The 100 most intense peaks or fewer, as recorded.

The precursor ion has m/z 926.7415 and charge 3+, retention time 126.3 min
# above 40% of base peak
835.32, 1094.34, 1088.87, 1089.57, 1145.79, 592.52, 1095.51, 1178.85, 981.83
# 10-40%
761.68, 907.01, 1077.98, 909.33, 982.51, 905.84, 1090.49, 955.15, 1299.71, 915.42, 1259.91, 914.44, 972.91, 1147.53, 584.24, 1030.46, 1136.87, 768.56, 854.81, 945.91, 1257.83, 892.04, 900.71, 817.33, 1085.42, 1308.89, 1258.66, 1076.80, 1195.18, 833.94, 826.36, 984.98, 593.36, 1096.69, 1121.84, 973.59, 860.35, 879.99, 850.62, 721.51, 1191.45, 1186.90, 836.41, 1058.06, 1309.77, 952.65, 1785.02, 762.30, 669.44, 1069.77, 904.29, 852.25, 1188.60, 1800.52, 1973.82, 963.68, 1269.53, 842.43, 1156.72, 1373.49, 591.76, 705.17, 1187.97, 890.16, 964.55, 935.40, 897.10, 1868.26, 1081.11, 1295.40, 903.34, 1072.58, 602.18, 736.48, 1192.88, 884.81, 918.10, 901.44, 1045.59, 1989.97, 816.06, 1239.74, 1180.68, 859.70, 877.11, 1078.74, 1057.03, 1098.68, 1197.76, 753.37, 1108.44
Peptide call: SDGTQISKPYNTNDYC(+57.02)VNEWC(+57.02)VK
Certainty: firm
Modified residues: carbamidomethylation on C16 and carbamidomethylation on C21 | Formula: C118H176N32O42S2 | Theoretical neutral mass: 2777.2061 Da | Precursor error: -1.2 ppm | Explained intensity: 30% | Bond coverage: 13 of 22 | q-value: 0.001 | Protein match: VWFD domain-containing protein (A0A516EZ61) | Position in protein: 782-804 | Species: Amphora coffeiformis | Residues whose order the peaks leave open: S1-D2, T4-Q5, Y10-N11, T12-D14, Y15-V17, C21-K23
Peak labels: b6-H2O at 584.24, y4 at 592.52, y4 M+1 at 593.36, b6 at 602.18, y5 at 721.51, b14++ at 761.68, b8 or y6-H2O at 817.33, y6 at 835.32, y6 M+1 at 836.41, y21+++ at 859.70, b9 at 914.44, y15++ at 981.83, y16++ at 1045.59, y17++ at 1088.87, y8 or b19++ at 1094.34, y18++ at 1145.79, b20++ at 1186.90, b11 at 1191.45, y20++ at 1259.91

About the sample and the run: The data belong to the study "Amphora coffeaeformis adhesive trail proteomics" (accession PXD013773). Material from Amphora coffeiformis was analysed. Adhesive isolated, solubilized with hydroxylamine, Superdex gel filtration for HMW component, optional anhydrous HF deglycosylation; SDS-PAGE, lanes cut into 4-10 slices, in-gel trypsin digestion; nanoLC-MS/MS on LTQ Orbitrap (180 min) or Impact HD QTOF (60 min). Cleavage enzyme: trypsin. Fragment tolerance: 0.5 m/z.